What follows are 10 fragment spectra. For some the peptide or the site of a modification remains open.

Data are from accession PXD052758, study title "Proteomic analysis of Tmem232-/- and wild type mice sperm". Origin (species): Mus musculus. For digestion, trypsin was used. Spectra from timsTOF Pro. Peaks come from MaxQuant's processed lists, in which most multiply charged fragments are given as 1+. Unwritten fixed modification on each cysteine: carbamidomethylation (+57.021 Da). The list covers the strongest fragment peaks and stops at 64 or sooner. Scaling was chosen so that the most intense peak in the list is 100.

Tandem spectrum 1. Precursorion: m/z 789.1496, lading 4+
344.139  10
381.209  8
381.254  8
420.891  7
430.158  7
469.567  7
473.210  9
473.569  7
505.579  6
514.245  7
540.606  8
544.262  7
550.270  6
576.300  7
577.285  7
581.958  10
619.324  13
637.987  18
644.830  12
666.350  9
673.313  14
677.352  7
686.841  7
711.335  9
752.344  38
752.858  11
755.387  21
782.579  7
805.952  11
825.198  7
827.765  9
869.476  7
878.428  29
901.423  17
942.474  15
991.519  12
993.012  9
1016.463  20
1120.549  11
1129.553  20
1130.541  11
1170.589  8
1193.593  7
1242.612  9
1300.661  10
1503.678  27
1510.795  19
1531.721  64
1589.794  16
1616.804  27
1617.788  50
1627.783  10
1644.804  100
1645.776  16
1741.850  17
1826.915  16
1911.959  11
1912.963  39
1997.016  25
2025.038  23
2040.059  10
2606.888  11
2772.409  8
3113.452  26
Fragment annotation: 381.209 y_3, 576.300 b_11-H2O++, 637.987 b_18+++, 644.830 b_12-H2O++, 673.313 y_5, 755.387 y_13++, 827.765 b_23+++, 901.423 y_7, 993.012 y_17++, 1016.463 y_8, 1129.553 y_9, 1242.612 y_10, 1531.721 b_14, 1616.804 a_15, 1627.783 b_15-NH3, 1644.804 b_15, 1741.850 b_16, 1911.959 b_18, 2025.038 b_19
Peptide matches:
1) MHAAYIRP[+15.9949]GGVHQD[-18.0106]LPLGLLDDIYEFSK, less likely

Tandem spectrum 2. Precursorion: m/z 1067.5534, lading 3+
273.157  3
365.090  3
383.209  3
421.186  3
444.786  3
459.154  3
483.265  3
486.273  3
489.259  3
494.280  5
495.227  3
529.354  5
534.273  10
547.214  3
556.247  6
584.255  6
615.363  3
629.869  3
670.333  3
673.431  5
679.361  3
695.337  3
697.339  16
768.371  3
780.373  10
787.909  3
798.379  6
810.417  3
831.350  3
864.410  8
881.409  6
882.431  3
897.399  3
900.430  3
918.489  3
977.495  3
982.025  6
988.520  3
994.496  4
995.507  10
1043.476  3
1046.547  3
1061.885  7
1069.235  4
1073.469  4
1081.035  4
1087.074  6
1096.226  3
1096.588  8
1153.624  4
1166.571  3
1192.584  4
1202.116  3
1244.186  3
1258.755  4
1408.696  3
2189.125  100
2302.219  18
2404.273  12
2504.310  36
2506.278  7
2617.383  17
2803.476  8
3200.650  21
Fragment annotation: 421.186 SFW internal, 529.354 y_5, 534.273 SFWL internal, 584.255 b_4, 697.339 b_5, 780.373 b_6-H2O, 798.379 b_6, 881.409 b_7-H2O, 982.025 y_18++, 994.496 b_8-H2O, 1046.547 y_19++, 1061.885 precursor-NH3+++, 1202.116 y_22++, 2189.125 y_20, 2302.219 y_21, 2504.310 y_23, 2617.383 y_24, 2803.476 y_25, 3200.650 precursor
Peptide matches:
1) YSFWLTTIPEQNFQSTP[+15.9949]SADTLKAGLIR, less likely

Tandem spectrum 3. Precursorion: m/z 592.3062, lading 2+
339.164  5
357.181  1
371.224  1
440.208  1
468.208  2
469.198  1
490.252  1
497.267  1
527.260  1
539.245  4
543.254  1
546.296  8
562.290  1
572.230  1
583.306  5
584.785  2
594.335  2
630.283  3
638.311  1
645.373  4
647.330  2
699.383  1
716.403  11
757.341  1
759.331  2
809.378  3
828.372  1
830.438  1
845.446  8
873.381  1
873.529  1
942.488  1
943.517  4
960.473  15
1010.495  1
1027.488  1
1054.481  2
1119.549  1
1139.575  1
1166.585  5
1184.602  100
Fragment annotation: no assignments
Peptide matches: no confident match

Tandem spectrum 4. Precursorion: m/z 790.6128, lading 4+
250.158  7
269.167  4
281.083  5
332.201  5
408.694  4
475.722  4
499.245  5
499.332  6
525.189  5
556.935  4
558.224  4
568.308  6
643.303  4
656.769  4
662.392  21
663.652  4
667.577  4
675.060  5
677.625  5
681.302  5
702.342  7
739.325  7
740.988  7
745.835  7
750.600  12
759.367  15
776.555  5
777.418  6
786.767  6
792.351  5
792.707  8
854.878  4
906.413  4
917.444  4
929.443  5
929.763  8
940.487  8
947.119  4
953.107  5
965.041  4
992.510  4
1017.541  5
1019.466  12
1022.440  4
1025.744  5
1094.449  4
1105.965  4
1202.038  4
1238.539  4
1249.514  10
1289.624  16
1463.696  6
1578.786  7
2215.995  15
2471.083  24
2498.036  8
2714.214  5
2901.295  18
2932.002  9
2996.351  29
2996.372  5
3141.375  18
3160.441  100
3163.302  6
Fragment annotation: 499.332 y_4, 556.935 y_13+++, 558.224 b_5-NH3, 662.392 y_5, 702.342 y_11++, 759.367 b_7, 777.418 y_6, 940.487 y_7, 1019.466 y_16-NH3++, 1249.514 b_20++, 1289.624 y_10, 2498.036 b_20, 2714.214 y_21, 2996.372 y_24
Peptide matches:
1) YPNAELAWCQEEHKNQ[+0.9840]GYYDYVKPR, about even
2) YPNAELAWCQEEHKN[+0.9840]QGYYDYVKPR, about even
3) YPNAELAWCQ[+0.9840]EEHKNQGYYDYVKPR, less likely
Protein: 2-oxoglutarate dehydrogenase complex component E1 (Ogdh, Q60597)
Residues: 948-972

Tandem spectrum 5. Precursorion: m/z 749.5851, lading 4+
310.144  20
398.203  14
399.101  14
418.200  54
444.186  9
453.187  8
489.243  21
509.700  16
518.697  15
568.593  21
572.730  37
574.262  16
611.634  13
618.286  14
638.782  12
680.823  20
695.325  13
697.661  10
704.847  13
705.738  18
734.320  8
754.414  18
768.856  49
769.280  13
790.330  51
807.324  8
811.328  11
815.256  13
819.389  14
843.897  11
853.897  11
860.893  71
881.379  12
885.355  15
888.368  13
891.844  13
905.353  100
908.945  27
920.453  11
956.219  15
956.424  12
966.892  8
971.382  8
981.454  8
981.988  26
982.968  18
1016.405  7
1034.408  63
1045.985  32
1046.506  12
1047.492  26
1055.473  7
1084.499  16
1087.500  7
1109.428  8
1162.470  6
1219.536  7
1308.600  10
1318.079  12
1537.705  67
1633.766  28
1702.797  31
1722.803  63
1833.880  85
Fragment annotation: 418.200 y_4, 444.186 y_9-H2O++, 453.187 y_9++, 489.243 y_5, 572.730 y_11-H2O++, 574.262 b_15+++, 618.286 y_6, 695.325 b_12-H2O++, 697.661 b_18+++, 768.856 b_13++, 790.330 y_8, 860.893 b_15++, 888.368 b_7, 905.353 y_9, 908.945 b_16-NH3++, 956.424 y_18++, 981.454 b_17++, 1016.405 y_10-H2O, 1034.408 y_10, 1045.985 b_18++, 1084.499 b_9, 1162.470 y_11, 1308.600 b_11, 1318.079 b_24++, 1633.766 b_14, 1702.797 b_15-H2O, 1833.880 b_16
Peptide matches:
1) FPDREENPVHSVEPSIQEN[+0.9840]GDEAGEGR, almost certain
Formula: C124H187N37O50
Bonds covered: 14 of 26
Protein: Vigilin (Hdlbp, Q8VDJ3)
Residues: 909-935

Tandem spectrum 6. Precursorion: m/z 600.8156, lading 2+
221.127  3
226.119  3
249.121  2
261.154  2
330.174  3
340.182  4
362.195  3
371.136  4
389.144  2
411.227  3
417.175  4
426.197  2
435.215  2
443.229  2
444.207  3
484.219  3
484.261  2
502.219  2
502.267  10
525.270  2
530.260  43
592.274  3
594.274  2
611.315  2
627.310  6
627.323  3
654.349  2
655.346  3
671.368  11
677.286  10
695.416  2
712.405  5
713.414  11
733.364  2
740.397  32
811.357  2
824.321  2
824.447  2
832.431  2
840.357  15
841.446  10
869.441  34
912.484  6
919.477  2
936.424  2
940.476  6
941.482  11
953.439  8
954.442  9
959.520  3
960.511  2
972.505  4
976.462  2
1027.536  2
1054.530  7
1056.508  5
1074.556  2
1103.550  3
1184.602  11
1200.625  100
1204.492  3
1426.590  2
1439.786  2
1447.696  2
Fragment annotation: 261.154 y_2, 340.182 PIE internal, 417.175 b_4, 443.229 y_4-H2O, 444.207 y_4-NH3, 502.267 a_5, 530.260 b_5, 627.323 b_6, 654.349 y_6-NH3, 671.368 y_6, 712.405 a_7, 740.397 b_7, 841.446 a_8, 869.441 b_8, 912.484 a_9, 940.476 b_9, 1054.530 b_10, 1200.625 precursor
Peptide matches:
1) M[+15.9949]IS[-18.0106]SLPIEANK, about even
2) M[+15.9949]ISS[-18.0106]LPIEANK, about even

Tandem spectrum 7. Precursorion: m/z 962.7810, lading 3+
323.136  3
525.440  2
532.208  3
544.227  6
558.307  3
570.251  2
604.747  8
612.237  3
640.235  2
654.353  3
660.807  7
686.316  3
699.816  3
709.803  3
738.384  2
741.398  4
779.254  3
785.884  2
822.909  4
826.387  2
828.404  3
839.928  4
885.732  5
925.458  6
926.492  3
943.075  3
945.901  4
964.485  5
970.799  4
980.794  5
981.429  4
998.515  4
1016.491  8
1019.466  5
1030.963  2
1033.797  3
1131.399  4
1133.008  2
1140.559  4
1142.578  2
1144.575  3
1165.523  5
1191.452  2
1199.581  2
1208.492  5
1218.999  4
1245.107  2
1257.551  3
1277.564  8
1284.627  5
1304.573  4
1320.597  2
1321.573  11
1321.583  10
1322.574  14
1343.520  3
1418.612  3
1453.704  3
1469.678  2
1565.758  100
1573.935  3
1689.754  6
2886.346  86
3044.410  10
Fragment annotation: 532.208 b_10-NH3++, 604.747 b_11++, 612.237 a_6, 640.235 b_6, 686.316 y_15++, 741.398 y_7, 828.404 y_8, 839.928 y_18++, 925.458 y_9, 945.901 b_19++, 981.429 b_20++, 1016.491 y_21-NH3++, 1140.559 y_12, 1165.523 b_24++, 1191.452 b_11-NH3, 1208.492 b_11, 1257.551 b_26++, 1284.627 y_14, 1304.573 b_12-NH3, 1321.573 b_12, 1322.574 b_12 iso1, 1418.612 b_13, 1565.758 y_17, 1689.754 b_16
Peptide matches:
1) SN[+0.9840]HADNPTNQQLPPSSGGSAPSPSPSPTR, about even
2) SNHADN[+0.9840]PTNQQLPPSSGGSAPSPSPSPTR, about even
Protein: Alpha-N-acetylgalactosaminide alpha-2,6-sialyltransferase 2 (St6galnac2, C0J8I2)
Residues: 21-49

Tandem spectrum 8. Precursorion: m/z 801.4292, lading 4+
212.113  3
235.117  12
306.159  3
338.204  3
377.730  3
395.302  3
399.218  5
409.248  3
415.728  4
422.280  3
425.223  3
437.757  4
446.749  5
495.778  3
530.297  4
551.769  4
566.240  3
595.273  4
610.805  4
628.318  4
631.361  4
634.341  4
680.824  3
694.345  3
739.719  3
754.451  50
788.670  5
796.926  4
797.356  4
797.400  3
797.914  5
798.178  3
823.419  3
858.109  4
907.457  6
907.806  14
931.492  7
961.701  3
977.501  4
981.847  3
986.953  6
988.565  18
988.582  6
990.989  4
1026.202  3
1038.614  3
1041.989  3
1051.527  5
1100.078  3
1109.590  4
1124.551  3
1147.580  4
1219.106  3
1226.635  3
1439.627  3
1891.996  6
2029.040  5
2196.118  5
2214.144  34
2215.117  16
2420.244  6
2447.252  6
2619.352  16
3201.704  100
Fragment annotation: no assignments
Peptide matches: none found

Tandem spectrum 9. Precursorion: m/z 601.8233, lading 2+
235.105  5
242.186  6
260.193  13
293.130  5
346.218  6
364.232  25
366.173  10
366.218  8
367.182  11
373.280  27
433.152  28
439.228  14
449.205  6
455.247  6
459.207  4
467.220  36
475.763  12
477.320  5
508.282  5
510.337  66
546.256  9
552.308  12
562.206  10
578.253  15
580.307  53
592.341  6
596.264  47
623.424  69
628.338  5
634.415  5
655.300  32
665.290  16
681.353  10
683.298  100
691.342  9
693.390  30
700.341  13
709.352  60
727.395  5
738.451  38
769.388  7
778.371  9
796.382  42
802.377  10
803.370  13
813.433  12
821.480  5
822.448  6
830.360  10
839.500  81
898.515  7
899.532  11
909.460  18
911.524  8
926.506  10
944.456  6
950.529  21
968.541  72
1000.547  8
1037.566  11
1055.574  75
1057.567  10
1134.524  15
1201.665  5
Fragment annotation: 235.105 b_2, 242.186 y_2-H2O, 260.193 y_2, 364.232 IHI internal, 366.173 DIH internal, 373.280 y_3, 433.152 SETD internal, 459.207 ETDI internal, 475.763 y_8-H2O++, 477.320 IHIL internal, 510.337 y_4, 562.206 b_5-H2O, 623.424 y_5, 738.451 y_6, 802.377 a_7, 821.480 y_7-H2O, 830.360 b_7, 839.500 y_7, 950.529 y_8-H2O, 968.541 y_8, 1037.566 y_9-H2O, 1055.574 y_9
Peptide matches:
1) FSETDIHILK, almost certain
Formula: C55H87N13O17
Bonds covered: 8 of 9
Protein: Epididymal-specific lipocalin-5 (Lcn5, A2AJB7)
Residues: 169-178

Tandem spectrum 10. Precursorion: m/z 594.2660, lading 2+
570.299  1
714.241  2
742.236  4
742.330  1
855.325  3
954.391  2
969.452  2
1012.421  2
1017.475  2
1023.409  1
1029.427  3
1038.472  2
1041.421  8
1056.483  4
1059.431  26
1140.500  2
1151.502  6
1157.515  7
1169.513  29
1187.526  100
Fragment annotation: 714.241 a_6, 742.236 b_6, 742.330 y_6, 855.325 b_7, 954.391 b_8, 969.452 y_8, 1023.409 b_9-H2O, 1038.472 y_9-H2O, 1041.421 b_9, 1056.483 y_9, 1187.526 precursor
Peptide matches:
1) MSVQEEIVSK plus a potassium ion in place of a proton (+37.956 Da), site not determined, about even